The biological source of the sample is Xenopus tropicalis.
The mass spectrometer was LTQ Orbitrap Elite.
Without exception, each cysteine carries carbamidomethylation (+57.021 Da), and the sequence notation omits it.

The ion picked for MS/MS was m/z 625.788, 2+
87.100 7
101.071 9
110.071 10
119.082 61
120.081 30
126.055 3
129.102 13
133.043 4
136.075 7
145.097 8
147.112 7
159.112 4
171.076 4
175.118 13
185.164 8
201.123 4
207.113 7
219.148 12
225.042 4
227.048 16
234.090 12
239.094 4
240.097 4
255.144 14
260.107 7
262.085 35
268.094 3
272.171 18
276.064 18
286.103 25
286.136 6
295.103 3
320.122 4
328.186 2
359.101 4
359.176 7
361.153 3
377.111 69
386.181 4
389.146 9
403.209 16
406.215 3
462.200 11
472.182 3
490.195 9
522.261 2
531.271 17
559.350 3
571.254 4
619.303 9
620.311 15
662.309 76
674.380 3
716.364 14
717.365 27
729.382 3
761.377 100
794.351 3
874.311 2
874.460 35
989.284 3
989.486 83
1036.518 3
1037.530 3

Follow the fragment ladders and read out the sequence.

Precursor m/z = 625.788, charge = 2+, neutral mass = 1249.561 Da.

y series (read from the C-terminus; start 19.018, water plus a proton):
y1 175.118: +156.100 = R
y2 272.171: +97.053 = P
y3 403.209: +131.038 = M
y4 531.271: +128.062 = Q
y5 662.309: +131.038 = M
y6 761.377: +99.068 = V
y7 874.460: +113.083 = L/I
y8 989.486: +115.026 = D
Subtract the last y ion from the whole peptide (MH+): 261.08 = a gap that may be C(+57.02) + T, or M(+15.99) + N (this step gives no order)

The b ladder begins at 1.007 (a proton) and is read from the N-terminus:
b2 262.085: +261.078 = a gap that may be C(+57.02) + T, or M(+15.99) + N (this step gives no order)
b3 377.111: +115.026 = D
b4 490.195: +113.084 = L/I

So far the sequence reads [261.078]DLVMQMPR, with masses in place of the unread parts. Read L as L or I.

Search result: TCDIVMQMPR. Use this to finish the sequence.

TC(+57.02) accounts for the 261.078 gap (calc. 261.078).
The peptide's calculated mass is 1249.562 Da.

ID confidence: 99%
Peak assignments: 101.071 [Imm-Q]; 133.043 [Imm-C(cam)]; 175.118 [y1]; 234.090 [a2]; 255.144 [y2-NH3]; 260.107 [internal MQ]; 262.085 [b2]; 272.171 [y2]; 276.064 [internal CD]; 328.186 [internal DIV]; 359.101 [b3-H2O]; 359.176 [internal VMQ]; 377.111 [b3]; 386.181 [y3-NH3]; 389.146 [internal CDI]; 403.209 [y3]; 462.200 [a4]; 472.182 [b4-H2O]; 490.195 [b4]; 531.271 [y4]; 571.254 [b5-H2O]; 662.309 [y5]; 761.377 [y6]; 874.460 [y7]; 989.486 [y8]